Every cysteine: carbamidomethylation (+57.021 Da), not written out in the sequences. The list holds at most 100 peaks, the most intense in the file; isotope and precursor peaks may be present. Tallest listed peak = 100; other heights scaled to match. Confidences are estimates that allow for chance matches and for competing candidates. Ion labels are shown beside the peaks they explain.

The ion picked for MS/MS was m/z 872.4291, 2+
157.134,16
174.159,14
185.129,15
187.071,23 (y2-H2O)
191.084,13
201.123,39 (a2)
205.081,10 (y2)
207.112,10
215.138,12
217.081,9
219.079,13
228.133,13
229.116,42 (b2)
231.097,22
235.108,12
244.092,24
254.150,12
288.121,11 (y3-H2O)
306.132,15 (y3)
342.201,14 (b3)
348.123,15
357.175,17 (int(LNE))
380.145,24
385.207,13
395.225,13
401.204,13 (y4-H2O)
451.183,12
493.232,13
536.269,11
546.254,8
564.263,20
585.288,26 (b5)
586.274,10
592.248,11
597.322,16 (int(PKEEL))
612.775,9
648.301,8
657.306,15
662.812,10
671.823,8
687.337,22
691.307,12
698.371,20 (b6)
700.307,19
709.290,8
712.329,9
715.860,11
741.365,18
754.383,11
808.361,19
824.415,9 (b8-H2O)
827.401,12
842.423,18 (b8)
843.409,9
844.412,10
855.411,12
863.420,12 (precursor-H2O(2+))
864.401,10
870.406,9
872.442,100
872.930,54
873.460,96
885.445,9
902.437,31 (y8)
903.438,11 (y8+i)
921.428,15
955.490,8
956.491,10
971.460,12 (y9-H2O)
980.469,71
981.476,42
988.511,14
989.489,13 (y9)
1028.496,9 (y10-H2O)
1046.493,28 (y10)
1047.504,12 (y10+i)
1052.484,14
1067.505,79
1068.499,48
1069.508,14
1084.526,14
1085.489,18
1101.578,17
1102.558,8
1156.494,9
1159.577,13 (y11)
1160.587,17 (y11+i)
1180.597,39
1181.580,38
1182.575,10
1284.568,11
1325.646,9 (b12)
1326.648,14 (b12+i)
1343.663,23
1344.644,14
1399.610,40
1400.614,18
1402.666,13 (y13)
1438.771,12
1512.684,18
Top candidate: DLLNELGSPKEELTEG (0.99)
Elemental formula: C74H122N18O30
Calculated monoisotopic mass: 1742.8574 Da
Error: -7.9 ppm
Bond coverage: 9 of 15
From protein: WD repeat-containing protein 11 (Wdr11, A0A9J7FLU1)
Residues: 1213-1228
Protein's organism: Cricetulus griseus
Residues the ladder does not order: D1-L2, N4-E5, P9-E12, E15-G16
Further peaks fit a co-eluting peptide: LASEYLSPEEMVTFK (2+), giving b2 185.129, y3 395.225, b5 564.263, y6 754.383, y8 980.469, y9 1067.505

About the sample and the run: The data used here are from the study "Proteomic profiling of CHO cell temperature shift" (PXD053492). The sample comes from Cricetulus griseus. Sample details: strain: CHO-K1 (monoclonal antibody producing); material: cells; medium: SFM-II; treatment: temperature shift to 31 °C. Proteins were subjected to digestion with trypsin. Instrument used: Orbitrap Eclipse. Fragmentation used: HCD.